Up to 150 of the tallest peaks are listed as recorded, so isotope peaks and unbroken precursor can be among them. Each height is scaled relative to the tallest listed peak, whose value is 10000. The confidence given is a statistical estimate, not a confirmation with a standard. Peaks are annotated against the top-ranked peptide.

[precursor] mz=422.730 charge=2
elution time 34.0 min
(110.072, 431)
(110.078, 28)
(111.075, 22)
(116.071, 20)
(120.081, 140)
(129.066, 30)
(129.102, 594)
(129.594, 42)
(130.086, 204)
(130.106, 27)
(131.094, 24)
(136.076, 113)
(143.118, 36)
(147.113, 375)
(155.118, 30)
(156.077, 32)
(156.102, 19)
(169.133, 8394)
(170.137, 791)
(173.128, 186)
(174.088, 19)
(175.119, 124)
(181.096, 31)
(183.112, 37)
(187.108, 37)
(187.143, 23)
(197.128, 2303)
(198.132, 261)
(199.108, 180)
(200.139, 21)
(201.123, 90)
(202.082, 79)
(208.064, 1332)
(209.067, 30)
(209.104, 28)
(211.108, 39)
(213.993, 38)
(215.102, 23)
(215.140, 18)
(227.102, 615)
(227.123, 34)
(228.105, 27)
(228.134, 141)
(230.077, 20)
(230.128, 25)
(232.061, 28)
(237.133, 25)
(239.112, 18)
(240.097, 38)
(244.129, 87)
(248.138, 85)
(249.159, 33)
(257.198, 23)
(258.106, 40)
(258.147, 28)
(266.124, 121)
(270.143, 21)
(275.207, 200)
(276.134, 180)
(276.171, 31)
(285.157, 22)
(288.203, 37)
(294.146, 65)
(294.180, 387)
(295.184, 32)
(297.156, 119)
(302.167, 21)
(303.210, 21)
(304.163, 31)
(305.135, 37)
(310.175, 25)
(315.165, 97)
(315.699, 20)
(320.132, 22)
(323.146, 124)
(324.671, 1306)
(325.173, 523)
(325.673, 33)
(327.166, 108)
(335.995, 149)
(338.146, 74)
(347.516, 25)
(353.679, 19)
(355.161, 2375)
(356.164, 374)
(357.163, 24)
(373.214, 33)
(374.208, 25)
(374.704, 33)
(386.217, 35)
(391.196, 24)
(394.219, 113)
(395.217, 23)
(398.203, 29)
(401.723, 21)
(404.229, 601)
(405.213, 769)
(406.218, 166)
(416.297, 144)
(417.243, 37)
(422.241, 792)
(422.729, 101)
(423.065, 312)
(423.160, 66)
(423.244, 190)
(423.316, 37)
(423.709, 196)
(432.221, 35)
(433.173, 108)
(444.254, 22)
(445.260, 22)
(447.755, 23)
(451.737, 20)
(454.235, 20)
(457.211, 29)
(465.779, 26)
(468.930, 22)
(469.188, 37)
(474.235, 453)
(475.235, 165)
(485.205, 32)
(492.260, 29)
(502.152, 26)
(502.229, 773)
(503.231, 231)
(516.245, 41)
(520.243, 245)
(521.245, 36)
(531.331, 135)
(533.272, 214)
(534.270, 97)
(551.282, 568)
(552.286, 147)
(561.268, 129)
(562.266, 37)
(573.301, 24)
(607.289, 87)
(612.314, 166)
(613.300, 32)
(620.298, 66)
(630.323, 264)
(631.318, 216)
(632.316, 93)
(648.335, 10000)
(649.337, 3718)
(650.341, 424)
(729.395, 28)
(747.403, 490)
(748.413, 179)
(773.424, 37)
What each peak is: 120.08 -> F immonium; 129.10 -> y1-H2O; 130.09 -> y1-NH3; 130.11 -> y1-H2O isotope; 147.11 -> y1; 169.13 -> a2; 170.14 -> a2 isotope; 197.13 -> b2; 198.13 -> b2 isotope; 199.11 -> PE-CO internal; 227.10 -> PE internal; 228.11 -> PE internal isotope; 240.10 -> EQ-H2O internal; 248.14 -> QF-CO internal; 258.11 -> EQ internal; 276.13 -> QF internal; 276.17 -> b3-H2O; 294.18 -> b3; 295.18 -> b3 isotope; 324.67 -> y5 2+; 325.17 -> y5 2+ isotope; 325.67 -> y5 2+ 2nd isotope; 355.16 -> PEQ internal; 356.16 -> PEQ internal isotope; 357.16 -> PEQ internal 2nd isotope; 374.21 -> y6 2+; 404.23 -> y3-H2O; 405.21 -> b4-H2O; 406.22 -> b4-H2O isotope; 422.73 -> precursor 2+; 502.23 -> PEQF internal; 503.23 -> PEQF internal isotope; 533.27 -> b5-H2O; 551.28 -> b5; 552.29 -> b5 isotope; 630.32 -> y5-H2O; 648.34 -> y5; 649.34 -> y5 isotope; 650.34 -> y5 2nd isotope; 729.40 -> y6-H2O; 747.40 -> y6
Best candidate: PVPEQFK
Reliability: high
Elemental formula: C40H61N9O11
Calculated mass: 843.4491 Da
Explained intensity: 80%
Bond coverage: 5 of 6
Protein's organism: Homo sapiens
Residues whose order the peaks leave open: E4-Q5

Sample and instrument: The sample was sourced from Homo sapiens. Peptides were fragmented with HCD.